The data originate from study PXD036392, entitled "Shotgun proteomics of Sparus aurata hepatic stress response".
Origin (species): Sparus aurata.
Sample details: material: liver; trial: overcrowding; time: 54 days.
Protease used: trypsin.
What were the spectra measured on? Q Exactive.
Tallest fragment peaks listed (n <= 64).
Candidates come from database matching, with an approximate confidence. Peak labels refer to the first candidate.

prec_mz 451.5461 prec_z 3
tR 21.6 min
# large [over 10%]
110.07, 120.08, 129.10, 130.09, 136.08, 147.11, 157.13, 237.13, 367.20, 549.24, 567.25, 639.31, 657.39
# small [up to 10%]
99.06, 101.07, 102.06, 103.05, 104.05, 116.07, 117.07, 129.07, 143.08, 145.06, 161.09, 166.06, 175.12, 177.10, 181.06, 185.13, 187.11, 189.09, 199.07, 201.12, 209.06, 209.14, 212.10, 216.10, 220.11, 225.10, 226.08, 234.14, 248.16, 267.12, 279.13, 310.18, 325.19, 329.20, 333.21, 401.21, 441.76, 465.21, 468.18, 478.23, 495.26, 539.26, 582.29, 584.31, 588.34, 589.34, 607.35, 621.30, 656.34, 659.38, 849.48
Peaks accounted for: 147.11 = y1 +K | 310.18 = y2 +Y | 367.20 = y3 +G | 495.26 = y4 +Q | 582.29 = y5 +S | 639.31 = y6 +G | 237.13 = b2 +VH | 567.25 = b6 | 129.10 = y1-H2O | 130.09 = y1-NH3 | 478.23 = y4-NH3 | 621.30 = y6-H2O | 549.24 = b6-H2O | 209.14 = a2 | 539.26 = a6 | 117.07 = internal GS-CO | 145.06 = internal GS | 216.10 = internal SQ | 225.10 = internal HS | 101.07 = imm. Q | 102.06 = imm. E | 110.07 = imm. H | 120.08 = imm. F | 136.08 = imm. Y
Candidate: VHSEGGFGSQGYK - 99%
PTMs: none | Monoisotopic mass: 1351.6157 Da | Matched intensity: 68% | Backbone bonds with an ion: 8 of 12 | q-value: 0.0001 | Protein match: Phenylalanine--tRNA ligase alpha subunit (FARSA, A0A671Y4H1) | Species: Sparus aurata | Precursor neutral mass: 1351.616 Da | Order not fixed by the main ion series: V1-H2, S3-G6